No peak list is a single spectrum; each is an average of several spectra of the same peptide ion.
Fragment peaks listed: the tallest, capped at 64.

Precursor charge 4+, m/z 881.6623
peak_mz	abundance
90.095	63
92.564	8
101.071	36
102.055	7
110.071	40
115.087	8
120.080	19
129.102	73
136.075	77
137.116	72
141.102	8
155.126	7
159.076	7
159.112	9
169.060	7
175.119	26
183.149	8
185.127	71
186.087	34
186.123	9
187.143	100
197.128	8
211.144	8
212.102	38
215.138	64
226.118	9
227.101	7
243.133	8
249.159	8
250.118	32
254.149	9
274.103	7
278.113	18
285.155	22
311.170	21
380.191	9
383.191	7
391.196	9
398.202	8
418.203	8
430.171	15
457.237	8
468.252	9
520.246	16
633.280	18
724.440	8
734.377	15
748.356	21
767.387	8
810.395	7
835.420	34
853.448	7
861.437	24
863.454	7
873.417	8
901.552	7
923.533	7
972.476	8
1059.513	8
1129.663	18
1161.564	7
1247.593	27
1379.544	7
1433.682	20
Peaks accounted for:
- imm. E, 102.06
- imm. H, 110.07
- y1, 175.12
- a2, 187.14
- b2-H2O, 197.13
- b2, 215.14
- int SGE, 274.10
- int APN[Deamidated]V, 383.19
- y6, 520.25
- y8, 734.38
- y17++, 810.40
- y9, 835.42
- y10, 972.48
- y11, 1059.51
- y13, 1247.59
- y15, 1433.68
Candidate: TLLEGEESRMSGECAPN[Deamidated]VSVSVSTSHTTISGGGSR, probability 90%
Elemental formula: C141H235N43O58S2
Theoretical neutral mass: 3522.6203 Da
Share of listed intensity explained: 30%
Order not shown by the fragments: T1-L2, L3-V18, S19-V20, S21-V22, S23-T24, T28-I29, S30-S34

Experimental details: organism=Escherichia coli. Fragmentation | HCD.